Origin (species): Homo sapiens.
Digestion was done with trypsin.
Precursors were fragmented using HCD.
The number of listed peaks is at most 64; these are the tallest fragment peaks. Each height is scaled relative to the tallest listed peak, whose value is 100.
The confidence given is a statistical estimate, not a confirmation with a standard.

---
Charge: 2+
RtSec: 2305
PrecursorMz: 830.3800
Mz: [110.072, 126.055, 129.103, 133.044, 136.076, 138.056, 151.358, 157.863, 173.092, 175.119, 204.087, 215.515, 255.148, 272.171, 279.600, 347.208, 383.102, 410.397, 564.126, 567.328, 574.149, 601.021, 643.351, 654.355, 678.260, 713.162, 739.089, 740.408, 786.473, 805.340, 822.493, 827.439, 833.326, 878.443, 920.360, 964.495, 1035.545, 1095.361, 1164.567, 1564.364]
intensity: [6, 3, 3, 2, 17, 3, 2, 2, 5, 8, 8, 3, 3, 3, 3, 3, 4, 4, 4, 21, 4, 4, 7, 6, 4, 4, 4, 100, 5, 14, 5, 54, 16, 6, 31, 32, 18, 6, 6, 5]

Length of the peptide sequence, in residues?
16 residues.

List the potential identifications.
TAYC[Carbamidomethyl]EAHSPPGAATAR
Certainty: 0.99

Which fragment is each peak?
y1 at 175.119, y3 at 347.208, y7 at 643.351, y8 at 740.408, y9 at 827.439, y10 at 964.495, y11 at 1035.545, y12 at 1164.567, b2 at 173.092, b7 at 833.326, b8 at 920.360, b6-H2O at 678.260, imm. H at 110.072, imm. C(cam) at 133.044, imm. Y at 136.076

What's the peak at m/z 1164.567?
The peak at m/z 1164.567 comes from y12, that is, the last 12 residues (EAHSPPGAATAR), charge 1+.